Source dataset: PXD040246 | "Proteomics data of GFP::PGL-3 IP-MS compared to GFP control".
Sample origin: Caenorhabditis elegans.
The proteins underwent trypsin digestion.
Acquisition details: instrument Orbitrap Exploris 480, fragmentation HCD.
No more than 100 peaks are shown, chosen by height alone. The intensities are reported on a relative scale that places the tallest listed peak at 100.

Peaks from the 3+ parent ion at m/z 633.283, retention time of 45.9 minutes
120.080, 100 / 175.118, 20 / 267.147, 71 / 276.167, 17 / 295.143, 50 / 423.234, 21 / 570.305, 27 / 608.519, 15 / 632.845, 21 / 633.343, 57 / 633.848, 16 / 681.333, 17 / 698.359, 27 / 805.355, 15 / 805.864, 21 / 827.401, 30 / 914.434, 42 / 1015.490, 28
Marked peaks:
175.118	y1 +R
276.167	y2 +T
423.234	y3 +F
570.305	y4 +F
698.359	y5 +Q
827.401	y6 +E
914.434	y7 +S
1015.490	y8 +T
295.143	b2 +FF
681.333	y5-NH3
267.147	a2
120.080	imm(F)
Match: FFEPTNM(+15.99)TSEQFFTR (prob. 99%)
Mods: oxidation on M7
Bond coverage: 9 of 14